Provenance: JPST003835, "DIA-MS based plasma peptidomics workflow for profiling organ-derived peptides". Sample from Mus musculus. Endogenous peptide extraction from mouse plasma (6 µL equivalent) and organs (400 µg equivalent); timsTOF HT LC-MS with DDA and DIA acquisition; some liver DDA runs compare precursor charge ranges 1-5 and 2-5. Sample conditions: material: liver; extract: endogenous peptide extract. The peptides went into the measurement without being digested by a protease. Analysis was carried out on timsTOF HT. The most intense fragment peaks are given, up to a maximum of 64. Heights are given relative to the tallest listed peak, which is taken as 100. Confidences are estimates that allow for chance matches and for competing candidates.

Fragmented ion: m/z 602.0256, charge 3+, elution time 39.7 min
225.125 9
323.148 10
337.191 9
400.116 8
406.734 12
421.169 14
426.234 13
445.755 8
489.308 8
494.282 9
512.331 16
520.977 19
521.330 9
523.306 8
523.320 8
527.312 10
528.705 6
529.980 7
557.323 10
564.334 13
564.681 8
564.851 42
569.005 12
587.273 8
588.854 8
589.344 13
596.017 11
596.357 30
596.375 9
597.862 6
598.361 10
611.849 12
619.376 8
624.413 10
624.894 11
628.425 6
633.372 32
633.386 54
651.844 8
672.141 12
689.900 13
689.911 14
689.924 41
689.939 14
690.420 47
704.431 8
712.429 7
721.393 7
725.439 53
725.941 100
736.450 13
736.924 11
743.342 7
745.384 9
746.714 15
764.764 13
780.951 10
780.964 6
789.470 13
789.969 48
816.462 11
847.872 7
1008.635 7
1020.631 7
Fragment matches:
  725.439 y14^2+
  690.420 y13^2+ 13C
  564.851 y11^2+
  689.924 y13^2+
  633.372 y12^2+
  596.357 parent-NH3^3+
  512.331 y10-H2O^2+
  789.470 y15^2+
  426.234 b4
  596.017 parent-H2O^3+
  780.951 y15-NH3^2+
  337.191 b3-H2O
  521.330 y10^2+
  628.425 y5
Best match: (ac)-ALQALHSSGVGLRRILA (0.90)
Chemical formula: C79H138N26O22; Calculated mass: 1803.0479 Da; Precursor error: +3.9 ppm; Bonds covered: 7 of 16; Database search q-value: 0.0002; Source protein: Phosphatidate cytidylyltransferase, mitochondrial (Tamm41, Q3TUH1); Location: 2-18; Protein's organism: Mus musculus; Precursor neutral mass: 1803.055 Da; Order not fixed by the main ion series: A1-L2, S8-L12, R13-A17